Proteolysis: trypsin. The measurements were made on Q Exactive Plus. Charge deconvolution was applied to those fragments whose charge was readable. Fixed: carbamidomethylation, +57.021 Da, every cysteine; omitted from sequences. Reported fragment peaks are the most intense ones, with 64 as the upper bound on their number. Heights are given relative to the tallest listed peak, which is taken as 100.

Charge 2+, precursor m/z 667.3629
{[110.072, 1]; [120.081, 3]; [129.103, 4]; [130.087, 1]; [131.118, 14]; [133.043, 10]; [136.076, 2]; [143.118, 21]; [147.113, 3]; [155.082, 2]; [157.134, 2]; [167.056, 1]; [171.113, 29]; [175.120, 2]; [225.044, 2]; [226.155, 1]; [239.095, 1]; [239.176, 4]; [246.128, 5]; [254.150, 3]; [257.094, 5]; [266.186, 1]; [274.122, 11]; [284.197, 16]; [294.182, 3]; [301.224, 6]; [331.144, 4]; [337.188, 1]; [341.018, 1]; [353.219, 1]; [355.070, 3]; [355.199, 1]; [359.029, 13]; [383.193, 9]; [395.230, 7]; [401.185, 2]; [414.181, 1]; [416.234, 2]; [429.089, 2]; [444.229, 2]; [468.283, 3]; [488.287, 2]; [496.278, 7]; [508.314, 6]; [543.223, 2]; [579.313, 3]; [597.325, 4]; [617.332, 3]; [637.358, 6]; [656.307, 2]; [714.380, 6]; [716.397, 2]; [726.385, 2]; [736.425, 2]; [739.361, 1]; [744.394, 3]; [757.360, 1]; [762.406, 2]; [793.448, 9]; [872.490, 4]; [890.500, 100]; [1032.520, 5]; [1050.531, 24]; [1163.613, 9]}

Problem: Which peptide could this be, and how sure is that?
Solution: AVLCPGVEITFK (0.99)

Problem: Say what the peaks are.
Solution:
890.500 → y8+
171.113 → b2+
1050.531 → y9+
143.118 → a2+
284.197 → b3+
274.122 → int. LC
133.043 → Imm-C(cam)
793.448 → y7+
383.193 → int. PGVE
1163.613 → y10+
496.278 → int. PGVEI
395.230 → y3+
637.358 → y5+
508.314 → y4+
246.128 → int. LC-CO
1032.520 → y9-H2O+
597.325 → int. PGVEIT
129.103 → y1-H2O+
872.490 → y8-H2O+
147.113 → y1+
294.182 → y2+
254.150 → int. PGV
120.081 → Imm-F
444.229 → b4+
736.425 → y6+
416.234 → a4+
155.082 → int. PG
130.087 → y1-NH3+
414.181 → int. CPGV
266.186 → b3-H2O+

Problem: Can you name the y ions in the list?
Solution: y1, y2, y3, y4, y5, y6, y7, y8, y9 and y10.

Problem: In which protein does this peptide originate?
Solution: DNA topoisomerase 4 subunit B (parE, A0A4Q2E6A5), residues 192 to 203; it is shared, with other genes numbering 1.